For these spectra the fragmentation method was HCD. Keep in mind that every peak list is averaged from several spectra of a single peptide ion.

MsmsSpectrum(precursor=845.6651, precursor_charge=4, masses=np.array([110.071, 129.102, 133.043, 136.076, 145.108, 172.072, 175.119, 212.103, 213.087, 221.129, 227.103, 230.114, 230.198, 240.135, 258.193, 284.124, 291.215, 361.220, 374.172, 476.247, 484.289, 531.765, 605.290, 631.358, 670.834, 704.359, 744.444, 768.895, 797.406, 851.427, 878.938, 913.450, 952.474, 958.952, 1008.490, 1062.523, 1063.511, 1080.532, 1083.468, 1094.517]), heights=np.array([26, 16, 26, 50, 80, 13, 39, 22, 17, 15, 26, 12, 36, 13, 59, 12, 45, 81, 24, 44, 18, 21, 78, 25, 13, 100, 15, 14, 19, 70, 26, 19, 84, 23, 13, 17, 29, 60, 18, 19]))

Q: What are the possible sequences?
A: (itraq4)-IPEFLTDENHPVGYC(cam)VNGIQTFVEDSVR (0.99)

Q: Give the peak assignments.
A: immonium H at 110.071, immonium C(cam) at 133.043, immonium Y at 136.076, tag ion at 145.108, int. NG at 172.072, y1 at 175.119, int. PE at 227.103, y4-NH3++ at 230.114, a1 at 230.198, b1 at 258.193, y3 at 361.220, int. PEF at 374.172, y4 at 476.247, b3 at 484.289, y9-H2O++ at 531.765, y5 at 605.290, b4 at 631.358, b10++ at 670.834, y6 at 704.359, b5 at 744.444, b12++ at 768.895, b13++ at 797.406, y7 at 851.427, b14++ at 878.938, y8 at 952.474, b15++ at 958.952, b16++ at 1008.490, y9-H2O at 1062.523, y9-NH3 at 1063.511, y9 at 1080.532

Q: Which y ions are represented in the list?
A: y1, y3, y4, y5, y6, y7, y8 and y9.

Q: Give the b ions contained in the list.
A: b1, b3, b4, b5, b10, b12, b13, b14, b15 and b16.

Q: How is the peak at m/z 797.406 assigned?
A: m/z 797.406 is due to b13++, that is, the first 13 residues (IPEFLTDENHPVG), charge 2+.